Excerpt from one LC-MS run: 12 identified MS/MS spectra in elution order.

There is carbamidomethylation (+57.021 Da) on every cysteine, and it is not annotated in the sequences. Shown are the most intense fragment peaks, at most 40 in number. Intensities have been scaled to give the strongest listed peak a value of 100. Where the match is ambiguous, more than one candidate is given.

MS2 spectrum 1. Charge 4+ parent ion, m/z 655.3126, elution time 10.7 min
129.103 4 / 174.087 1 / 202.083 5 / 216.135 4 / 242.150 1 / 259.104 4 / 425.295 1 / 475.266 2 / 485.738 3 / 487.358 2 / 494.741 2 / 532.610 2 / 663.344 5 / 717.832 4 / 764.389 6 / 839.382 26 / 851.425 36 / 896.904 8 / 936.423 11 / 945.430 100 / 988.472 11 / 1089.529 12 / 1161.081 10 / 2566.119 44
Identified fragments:
y5	475.266
y7	663.344
y8	764.389
y9	851.425
y10	988.472
y10++	494.741
y11	1089.529
y14++	717.832
y17++	839.382
y18++	896.904
y19++	945.430
b2	202.083
b3	259.104
y10-H2O++	485.738
y19-H2O++	936.423
a2	174.087
int SK	216.135
int GLA	242.150
Plausible peptides:
1. NSGLAASKPDSGVSEETHSTSTASAAR (highly likely)
Modified residues: none; Chemical formula: C104H172N34O45; Neutral mass: 2617.221 Da

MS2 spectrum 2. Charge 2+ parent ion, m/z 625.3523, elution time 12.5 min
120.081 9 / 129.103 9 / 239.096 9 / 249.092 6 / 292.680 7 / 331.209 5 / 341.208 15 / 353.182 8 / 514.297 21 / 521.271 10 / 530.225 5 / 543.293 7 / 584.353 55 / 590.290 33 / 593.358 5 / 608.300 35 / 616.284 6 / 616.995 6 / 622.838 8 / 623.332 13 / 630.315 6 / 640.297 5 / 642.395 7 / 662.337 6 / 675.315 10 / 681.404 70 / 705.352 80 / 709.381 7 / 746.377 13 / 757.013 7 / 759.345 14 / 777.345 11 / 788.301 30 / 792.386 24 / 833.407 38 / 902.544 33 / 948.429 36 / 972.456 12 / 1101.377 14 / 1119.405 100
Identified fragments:
y5	514.297
y6	642.395
y8	902.544
b2	249.092
b5	608.300
y1-H2O	129.103
b5-H2O	590.290
b10-H2O++	543.293
imm F	120.081
Plausible peptides:
1. TM[Oxidation]VFLKPQAAK (highly likely)
Modified residues: oxidation on M2; Chemical formula: C57H96N14O15S; Neutral mass: 1248.690 Da

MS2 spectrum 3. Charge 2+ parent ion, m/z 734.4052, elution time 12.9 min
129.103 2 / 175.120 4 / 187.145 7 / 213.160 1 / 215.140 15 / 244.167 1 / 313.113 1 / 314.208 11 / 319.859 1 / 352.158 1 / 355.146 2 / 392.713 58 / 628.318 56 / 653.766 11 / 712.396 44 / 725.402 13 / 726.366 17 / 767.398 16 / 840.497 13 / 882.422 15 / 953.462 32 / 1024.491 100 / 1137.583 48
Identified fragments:
y1	175.120
y6	628.318
y7++	392.713
b2	215.140
b3	314.208
b8	840.497
y7-NH3	767.398
y8-NH3	882.422
y9-NH3	953.462
y10-NH3	1024.491
y11-NH3	1137.583
a2	187.145
prec-H2O++	725.402
int LV	213.160
Plausible peptides:
1. TLVLAADRPGNQGR (highly likely)
Modified residues: none; Chemical formula: C61H106N22O20; Neutral mass: 1466.796 Da

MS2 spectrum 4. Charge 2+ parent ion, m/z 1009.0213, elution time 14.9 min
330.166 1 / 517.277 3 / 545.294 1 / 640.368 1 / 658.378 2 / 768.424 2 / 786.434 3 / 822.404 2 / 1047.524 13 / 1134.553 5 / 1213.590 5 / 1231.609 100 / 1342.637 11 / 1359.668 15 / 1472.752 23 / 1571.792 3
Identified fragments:
y5	517.277
y11	1047.524
y12	1134.553
y13	1231.609
y14	1359.668
y15	1472.752
b5	545.294
b6	658.378
b7	786.434
y13-H2O	1213.590
y14-NH3	1342.637
b6-H2O	640.368
b7-H2O	768.424
int TEV	330.166
Plausible peptides:
1. SKTEVLQPSPGASFAPASSR (highly likely)
Modified residues: none; Chemical formula: C87H141N25O30; Neutral mass: 2016.028 Da

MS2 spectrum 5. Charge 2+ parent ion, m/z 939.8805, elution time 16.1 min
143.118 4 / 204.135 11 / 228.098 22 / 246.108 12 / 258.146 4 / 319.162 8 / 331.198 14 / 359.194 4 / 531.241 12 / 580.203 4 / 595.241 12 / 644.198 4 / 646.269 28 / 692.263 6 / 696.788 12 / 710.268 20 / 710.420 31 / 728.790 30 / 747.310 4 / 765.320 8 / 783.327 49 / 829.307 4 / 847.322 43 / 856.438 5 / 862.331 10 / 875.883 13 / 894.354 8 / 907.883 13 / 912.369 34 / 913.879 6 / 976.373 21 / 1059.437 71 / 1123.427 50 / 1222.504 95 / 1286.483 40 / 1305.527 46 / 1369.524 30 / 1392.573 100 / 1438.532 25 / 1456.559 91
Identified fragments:
y2	204.135
y3	319.162
y5	595.241
y6	710.268
y7	847.322
y8	976.373
b3	246.108
b4	359.194
y5-CH4SO	531.241
y6-CH4SO	646.269
y6-H2O	692.263
y7-CH4SO	783.327
y8-CH4SO	912.369
y9-CH4SO	1059.437
y10-CH4SO	1222.504
b3-H2O	228.098
a4	331.198
prec-CH4SO++	907.883
int GIS	258.146
Plausible peptides:
1. STGISM[Oxidation]YFEHDM[Oxidation]EDGK (almost certain)
Modified residues: oxidation on M6 and oxidation on M12; Chemical formula: C78H115N19O31S2; Neutral mass: 1877.746 Da

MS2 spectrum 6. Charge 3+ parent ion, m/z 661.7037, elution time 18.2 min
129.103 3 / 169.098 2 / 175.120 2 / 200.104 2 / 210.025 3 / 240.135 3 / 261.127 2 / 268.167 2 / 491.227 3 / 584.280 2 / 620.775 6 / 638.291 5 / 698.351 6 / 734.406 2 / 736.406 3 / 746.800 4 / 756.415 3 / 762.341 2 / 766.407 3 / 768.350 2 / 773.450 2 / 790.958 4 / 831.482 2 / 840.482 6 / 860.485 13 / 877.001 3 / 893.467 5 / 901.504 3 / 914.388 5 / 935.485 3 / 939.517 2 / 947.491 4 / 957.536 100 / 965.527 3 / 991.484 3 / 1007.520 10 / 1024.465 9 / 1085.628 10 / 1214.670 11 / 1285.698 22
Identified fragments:
y1	175.120
y7	773.450
y8	860.485
y9	957.536
y10	1085.628
y11	1214.670
y12	1285.698
y14++	766.407
b2	169.098
b3	240.135
y7-NH3	756.415
y9-H2O	939.517
y14-CH4SO++	734.406
int LM[Oxidation]	261.127
int PAV	268.167
Plausible peptides:
1. APAVLM[Oxidation]VAEKPSIAETIAR (almost certain)
Modified residues: oxidation on M6; Chemical formula: C87H151N23O27S; Neutral mass: 1982.089 Da

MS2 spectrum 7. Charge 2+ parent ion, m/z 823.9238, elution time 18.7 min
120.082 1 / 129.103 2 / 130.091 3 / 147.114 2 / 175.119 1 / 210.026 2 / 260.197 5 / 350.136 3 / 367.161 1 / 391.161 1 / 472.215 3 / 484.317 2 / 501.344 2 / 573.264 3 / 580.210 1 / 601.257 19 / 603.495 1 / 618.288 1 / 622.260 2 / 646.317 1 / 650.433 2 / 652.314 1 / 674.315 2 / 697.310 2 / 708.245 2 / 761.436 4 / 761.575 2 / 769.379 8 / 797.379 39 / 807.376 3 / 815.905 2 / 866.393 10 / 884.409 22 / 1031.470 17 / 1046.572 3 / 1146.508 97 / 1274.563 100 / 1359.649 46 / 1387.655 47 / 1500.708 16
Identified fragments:
y1	147.114
y2	260.197
y4	501.344
b4	472.215
b5	601.257
b7	797.379
b8	884.409
b9	1031.470
b10	1146.508
b11	1274.563
b12	1387.655
y1-H2O	129.103
y4-NH3	484.317
b8-H2O	866.393
a5	573.264
a7	769.379
a12	1359.649
int SFD	350.136
int FDQ	391.161
int PVSFDQ	674.315
imm F	120.082
Plausible peptides:
1. RGEEEPVSFDQILK (almost certain)
Modified residues: none; Chemical formula: C72H115N19O25; Neutral mass: 1645.833 Da

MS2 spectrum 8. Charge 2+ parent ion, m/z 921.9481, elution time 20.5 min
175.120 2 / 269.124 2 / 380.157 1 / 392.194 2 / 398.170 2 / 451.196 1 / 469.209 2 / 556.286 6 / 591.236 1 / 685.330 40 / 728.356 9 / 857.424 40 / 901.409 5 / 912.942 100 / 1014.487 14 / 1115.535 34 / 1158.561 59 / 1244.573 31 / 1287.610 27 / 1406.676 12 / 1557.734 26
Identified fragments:
y1	175.120
y4	556.286
y5	685.330
y7	901.409
y8	1014.487
y9	1115.535
y10	1244.573
y13	1557.734
y14++	857.424
b6	728.356
b10	1158.561
b11	1287.610
y3-NH3	392.194
b2-NH3	269.124
b3-NH3	398.170
b4-NH3	469.209
prec-H2O++	912.942
Plausible peptides:
1. EREALETLTDEFYAR (almost certain)
Modified residues: none; Chemical formula: C80H123N21O29; Neutral mass: 1841.882 Da

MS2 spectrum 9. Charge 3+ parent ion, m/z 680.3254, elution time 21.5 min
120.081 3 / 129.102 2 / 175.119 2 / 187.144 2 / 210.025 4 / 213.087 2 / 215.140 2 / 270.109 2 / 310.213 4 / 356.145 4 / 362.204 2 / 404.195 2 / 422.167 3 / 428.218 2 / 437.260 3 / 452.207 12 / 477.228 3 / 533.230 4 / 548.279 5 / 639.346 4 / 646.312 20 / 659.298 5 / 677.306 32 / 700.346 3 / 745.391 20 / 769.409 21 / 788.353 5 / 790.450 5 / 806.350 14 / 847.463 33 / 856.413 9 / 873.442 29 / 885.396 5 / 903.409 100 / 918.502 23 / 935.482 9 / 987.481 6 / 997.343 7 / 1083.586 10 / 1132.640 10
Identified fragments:
y3	362.204
y4	477.228
y6	677.306
y7	806.350
y8	903.409
y8++	452.207
y1-H2O	129.102
y6-H2O	659.298
y7-H2O	788.353
y8-H2O	885.396
b5-H2O	548.279
int TL-CO	187.144
int PD	213.087
int TL	215.140
int PDG	270.109
int PEE	356.145
imm F	120.081
Plausible peptides:
1. LGFFTPDGSTLPEEADNTK (highly likely)
Modified residues: none; Chemical formula: C90H135N21O33; Neutral mass: 2037.954 Da
Further peaks fit a co-eluting peptide: KLDPDSIPSPIQVIENDR, 3+, precursor 679.36. Ions: y1 175.119, y4 533.230, y5 646.312, b7 769.409, y7 873.442

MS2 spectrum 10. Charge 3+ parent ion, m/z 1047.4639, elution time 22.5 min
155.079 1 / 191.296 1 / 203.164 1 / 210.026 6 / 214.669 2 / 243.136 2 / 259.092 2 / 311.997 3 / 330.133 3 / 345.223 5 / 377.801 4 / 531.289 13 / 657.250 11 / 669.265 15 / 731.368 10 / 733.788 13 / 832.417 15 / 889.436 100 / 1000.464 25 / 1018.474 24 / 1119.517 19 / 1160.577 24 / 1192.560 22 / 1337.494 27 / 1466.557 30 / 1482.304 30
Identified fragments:
y3	345.223
y5	531.289
y7	731.368
y8	832.417
y9	889.436
y10	1018.474
y11	1119.517
b14++	669.265
b15	1466.557
b15++	733.788
y10-H2O	1000.464
int EL	243.136
int EE	259.092
Plausible peptides:
1. EGDGGAPHGEETAEELLEEATEGTAEGEGIR (highly likely)
Modified residues: none; Chemical formula: C127H198N36O57; Neutral mass: 3139.370 Da

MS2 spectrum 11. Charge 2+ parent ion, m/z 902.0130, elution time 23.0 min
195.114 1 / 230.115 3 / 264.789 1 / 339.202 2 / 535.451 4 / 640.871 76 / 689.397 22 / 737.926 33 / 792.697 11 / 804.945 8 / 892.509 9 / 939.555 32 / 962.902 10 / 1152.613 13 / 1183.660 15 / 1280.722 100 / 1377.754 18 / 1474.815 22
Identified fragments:
y9	939.555
y11	1183.660
y12	1280.722
y12++	640.871
y13++	689.397
y14	1474.815
y14++	737.926
b3	230.115
int AAVP	339.202
Plausible peptides:
1. SAAVPPPPFPSPVLLTGR (highly likely)
Modified residues: none; Chemical formula: C85H135N21O22; Neutral mass: 1802.011 Da

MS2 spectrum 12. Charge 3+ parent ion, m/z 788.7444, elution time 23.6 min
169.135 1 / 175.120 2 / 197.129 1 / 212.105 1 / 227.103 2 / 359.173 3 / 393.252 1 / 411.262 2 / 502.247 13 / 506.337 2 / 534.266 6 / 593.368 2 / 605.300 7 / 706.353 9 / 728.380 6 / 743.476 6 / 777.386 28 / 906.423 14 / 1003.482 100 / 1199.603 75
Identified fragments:
y1	175.120
y5	534.266
y6	605.300
y7	706.353
y8	777.386
y9	906.423
y10	1003.482
y10++	502.247
y12	1199.603
int VP-CO	169.135
int VP	197.129
int PN	212.105
int PE	227.103
int PNF	359.173
int VPVP	393.252
int PLVPV	506.337
int PVSPLV	593.368
Plausible peptides:
1. DVPNFPVSPLVPVPEATAGSQSR (highly likely)
Modified residues: none; Chemical formula: C105H166N28O34; Neutral mass: 2363.211 Da

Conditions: Species listed for the study: Toxoplasma gondii RH and Toxoplasma gondii PRU. The study asks which proteins bind the Toxoplasma gondii MORC protein, a transcriptional repressor of sexual commitment. HA-Flag-tagged MORC was affinity purified from tachyzoites of two strains (RH and Pru, both lacking ku80), and the co-purified proteins were separated by gel and identified by tandem mass spectrometry. Experimental condition: genotype: HA-Flag-tagged MORC, ku80 knockout; material: parasite cell extract, affinity purified eluate gel band; treatment: anti-FLAG pull-down of MORC. Protein cleavage by trypsin.